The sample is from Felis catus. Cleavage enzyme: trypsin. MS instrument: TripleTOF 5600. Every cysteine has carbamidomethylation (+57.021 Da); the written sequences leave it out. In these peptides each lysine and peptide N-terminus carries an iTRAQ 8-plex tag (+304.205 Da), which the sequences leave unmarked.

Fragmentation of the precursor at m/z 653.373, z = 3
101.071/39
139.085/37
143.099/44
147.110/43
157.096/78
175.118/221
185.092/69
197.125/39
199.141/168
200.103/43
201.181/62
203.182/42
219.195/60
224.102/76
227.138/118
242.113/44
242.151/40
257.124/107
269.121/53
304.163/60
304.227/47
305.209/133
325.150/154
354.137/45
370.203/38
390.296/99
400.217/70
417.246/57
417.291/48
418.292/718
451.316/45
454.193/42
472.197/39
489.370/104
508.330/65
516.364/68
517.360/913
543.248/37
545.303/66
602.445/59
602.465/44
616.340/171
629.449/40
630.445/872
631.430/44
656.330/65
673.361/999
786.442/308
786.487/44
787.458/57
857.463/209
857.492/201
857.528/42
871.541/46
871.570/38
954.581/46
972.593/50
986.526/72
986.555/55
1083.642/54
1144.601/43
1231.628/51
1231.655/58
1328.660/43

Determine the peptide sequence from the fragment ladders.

Charge 3+ and m/z 653.373 put the neutral mass of the precursor at 1957.097 Da.

y series (read from the C-terminus; start 19.018, water plus a proton):
y1 175.118: +156.100 = R
y2 304.163: +129.045 = E
y3 417.246: +113.083 = L/I
y4 545.303: +128.057 = Q
y5 616.340: +71.037 = A
y6 673.361: +57.021 = G
y7 786.442: +113.081 = L/I
y8 857.492: +71.050 = A
y9 986.526: +129.034 = E
y11 1144.601: +158.075 = maybe A + S, or G + T; order not shown
y12 1231.628: +87.027 = S
Last y -> MH+ (whole peptide): 726.48 = an unread stretch

b series read N-terminus first; origin at a proton (1.007):
b1 418.292: +417.285 = L/I with the terminal +304.21
b2 517.360: +99.068 = V
b3 630.445: +113.085 = L/I
b? 871.541: +241.096 = an unread stretch
b? 972.593: +101.052 = T

Given the precursor mass, the b ion at 630.445 and the y ion at 1231.628 break bonds that are 97.04 apart: P
Given the precursor mass, the b ion at 871.541 and the y ion at 1144.601 break bonds that are 57.03 apart: G

The match is the peptide LVLPSGTEALGAQLER. Its calculated mass is 1957.115 Da. These steps cannot tell L from I.

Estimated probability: 0.99
Interpreted peaks:
101.071	imm. Q
157.096	int. PS-CO
175.118	y1
185.092	int. PS
200.103	int. AQ
224.102	int. PSG-H2O
242.113	int. PSG
242.151	int. QL
257.124	int. GAQ
304.163	y2
305.209	cleaved tag
390.296	a1
400.217	y3-NH3
417.246	y3
418.292	b1
489.370	a2
517.360	b2
545.303	y4
602.445	a3
616.340	y5
630.445	b3
656.330	y6-NH3
673.361	y6
786.442	y7
857.492	y8
871.541	b6
954.581	b7-H2O
972.593	b7
986.526	y9
1083.642	b8-H2O
1144.601	y11
1231.628	y12
1328.660	y13